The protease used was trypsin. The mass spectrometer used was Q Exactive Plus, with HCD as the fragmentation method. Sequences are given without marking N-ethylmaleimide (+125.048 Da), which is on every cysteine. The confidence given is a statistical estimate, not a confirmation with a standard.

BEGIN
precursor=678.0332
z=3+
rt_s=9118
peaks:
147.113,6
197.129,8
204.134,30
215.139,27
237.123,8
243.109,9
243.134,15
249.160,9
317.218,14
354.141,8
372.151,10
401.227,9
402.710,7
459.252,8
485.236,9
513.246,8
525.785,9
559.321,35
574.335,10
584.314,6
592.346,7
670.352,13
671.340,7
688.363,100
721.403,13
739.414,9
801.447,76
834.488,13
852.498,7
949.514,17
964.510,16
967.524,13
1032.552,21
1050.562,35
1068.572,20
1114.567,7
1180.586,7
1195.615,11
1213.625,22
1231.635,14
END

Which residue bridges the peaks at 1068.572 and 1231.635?
It works out to 163.063, which fits tyrosine (Y) (residue mass 163.063).

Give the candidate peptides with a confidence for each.
ELLVHFIDTYIENQIGK, 99%

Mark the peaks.
y1 at 147.11, y2 at 204.13, a2 at 215.14, NQ internal at 243.11, b2 at 243.13, y3 at 317.22, ENQ-H2O internal at 354.14, ENQ internal at 372.15, y7++ at 401.23, IENQ internal at 485.24, HFID internal at 513.25, b9-H2O++ at 525.79, y5 at 559.32, b5-H2O at 574.34, b5 at 592.35, y6-H2O at 670.35, y6-NH3 at 671.34, y6 at 688.36, b6-H2O at 721.40, b6 at 739.41, y7 at 801.45, b7-H2O at 834.49, b7 at 852.50, b8-H2O at 949.51, y8 at 964.51, b8 at 967.52, b9-H2O at 1050.56, b9 at 1068.57, y10 at 1180.59, b10-H2O at 1213.63, b10 at 1231.64